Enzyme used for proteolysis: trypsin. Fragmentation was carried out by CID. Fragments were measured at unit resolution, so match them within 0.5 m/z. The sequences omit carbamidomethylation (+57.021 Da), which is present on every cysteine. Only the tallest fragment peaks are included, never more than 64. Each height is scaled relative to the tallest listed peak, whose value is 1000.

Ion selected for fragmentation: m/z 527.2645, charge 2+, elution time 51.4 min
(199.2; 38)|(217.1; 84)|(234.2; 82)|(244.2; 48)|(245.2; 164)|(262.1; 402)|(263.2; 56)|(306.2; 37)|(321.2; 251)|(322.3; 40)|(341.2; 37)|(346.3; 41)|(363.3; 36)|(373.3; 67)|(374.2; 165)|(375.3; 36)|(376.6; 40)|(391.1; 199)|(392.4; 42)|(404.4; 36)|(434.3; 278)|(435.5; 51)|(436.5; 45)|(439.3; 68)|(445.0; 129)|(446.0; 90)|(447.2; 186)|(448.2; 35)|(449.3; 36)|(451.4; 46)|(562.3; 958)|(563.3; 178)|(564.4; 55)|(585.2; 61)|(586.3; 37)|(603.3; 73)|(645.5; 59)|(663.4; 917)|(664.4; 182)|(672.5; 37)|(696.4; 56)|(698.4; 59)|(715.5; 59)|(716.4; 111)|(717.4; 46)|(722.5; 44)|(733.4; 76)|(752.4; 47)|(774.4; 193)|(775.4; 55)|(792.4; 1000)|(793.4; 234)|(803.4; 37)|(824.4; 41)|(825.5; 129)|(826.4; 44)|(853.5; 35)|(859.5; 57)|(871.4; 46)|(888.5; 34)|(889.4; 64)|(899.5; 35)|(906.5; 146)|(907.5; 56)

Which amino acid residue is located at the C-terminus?
K, lysine.

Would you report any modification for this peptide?
Modifications to report: none.

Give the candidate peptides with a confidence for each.
1. FNETGALSSK (prob. 0.99)

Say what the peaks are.
y2-NH3 (217.1), y2 or a2 (234.2), b2-H2O (244.2), b2-NH3 (245.2), b2 (262.1), y3 (321.2), a3 (363.3), b3-H2O (373.3), b3-NH3 (374.2), b3-NH3 13C (375.3), b3 (391.1), y4 (434.3), y4 13C (435.5), y6 (562.3), y6 13C (563.3), b6-NH3 (603.3), y7-H2O (645.5), y7 (663.4), y7 13C (664.4), b7-NH3 (716.4), b7-NH3 13C (717.4), b7 (733.4), y8-H2O (774.4), y8 (792.4), y8 13C (793.4), b8-NH3 (803.4), y9-H2O (888.5), y9 (906.5), b9 (907.5)

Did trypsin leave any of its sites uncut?
None present.